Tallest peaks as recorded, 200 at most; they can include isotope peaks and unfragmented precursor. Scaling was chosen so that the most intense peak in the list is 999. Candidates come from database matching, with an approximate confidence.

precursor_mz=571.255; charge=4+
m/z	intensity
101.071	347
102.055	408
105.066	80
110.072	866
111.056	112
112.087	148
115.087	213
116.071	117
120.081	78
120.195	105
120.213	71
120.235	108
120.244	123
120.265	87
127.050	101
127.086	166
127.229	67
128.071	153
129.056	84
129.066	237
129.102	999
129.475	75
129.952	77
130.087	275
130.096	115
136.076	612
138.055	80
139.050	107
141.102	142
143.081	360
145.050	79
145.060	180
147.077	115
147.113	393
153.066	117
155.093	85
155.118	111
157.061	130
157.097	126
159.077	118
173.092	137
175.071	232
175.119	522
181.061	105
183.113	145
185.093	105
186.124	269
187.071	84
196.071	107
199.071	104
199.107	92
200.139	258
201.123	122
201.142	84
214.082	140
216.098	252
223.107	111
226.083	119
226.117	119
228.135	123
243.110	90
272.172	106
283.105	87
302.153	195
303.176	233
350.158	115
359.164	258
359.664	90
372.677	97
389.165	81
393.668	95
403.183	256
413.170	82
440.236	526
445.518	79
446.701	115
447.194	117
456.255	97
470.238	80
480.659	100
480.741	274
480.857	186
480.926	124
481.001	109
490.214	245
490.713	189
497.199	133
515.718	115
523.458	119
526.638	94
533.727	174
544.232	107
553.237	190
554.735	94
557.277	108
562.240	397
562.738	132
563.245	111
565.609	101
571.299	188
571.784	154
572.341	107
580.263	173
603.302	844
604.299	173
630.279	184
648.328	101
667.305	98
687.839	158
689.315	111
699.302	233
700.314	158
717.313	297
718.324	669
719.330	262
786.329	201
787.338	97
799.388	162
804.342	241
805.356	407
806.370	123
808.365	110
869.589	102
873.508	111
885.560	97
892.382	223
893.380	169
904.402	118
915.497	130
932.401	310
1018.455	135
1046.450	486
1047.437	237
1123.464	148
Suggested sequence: SDRPSSSSQNIGSSSSN(deam)YHQR (0.99)
Mods: deamidation on N17
Formula: C89H140N32O39
Theoretical neutral mass: 2280.9955 Da
Intensity explained: 51%
Bond coverage: 16 of 20
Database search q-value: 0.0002
Organism: Drosophila melanogaster
Observed mass: 2280.991 Da
Stretches of unproven order: S1-R3, P4-S6
Fragment assignments: 101.071 -> immonium Q; 110.072 -> immonium H; 112.087 -> immonium R-NH3; 127.050 -> internal GS-H2O; 136.076 -> immonium Y; 145.060 -> internal GS; 157.097 -> internal PS-CO; 175.071 -> a2; 175.119 -> y1; 185.093 -> internal PS; 200.139 -> internal NI-CO; 201.142 -> internal NI-CO isotope; 216.098 -> internal SQ; 228.135 -> internal NI; 243.110 -> internal QN; 302.153 -> y4++; 303.176 -> y2; 350.158 -> b7-H2O++; 359.164 -> b3; 393.668 -> b8-H2O++; 403.183 -> y6++; 440.236 -> y3; 446.701 -> y7++; 490.214 -> y8++; 490.713 -> y8++ isotope; 533.727 -> y9++; 553.237 -> y10-H2O++; 562.240 -> y10++; 562.738 -> y10++ isotope; 580.263 -> b11++; 603.302 -> y4; 630.279 -> b6; 667.305 -> y12-NH3++; 689.315 -> a7; 699.302 -> b7-H2O; 717.313 -> b7; 718.324 -> y5; 719.330 -> y5 isotope; 786.329 -> b8-H2O; 787.338 -> b8-H2O isotope; 804.342 -> b8; 805.356 -> y6; 892.382 -> y7; 893.380 -> y7 isotope; 932.401 -> b9; 1018.455 -> a10; 1046.450 -> b10; 1123.464 -> y10

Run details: The biological source of the sample is Drosophila melanogaster. Peptides were produced with trypsin as the protease. Spectra were recorded on Q Exactive using HCD fragmentation.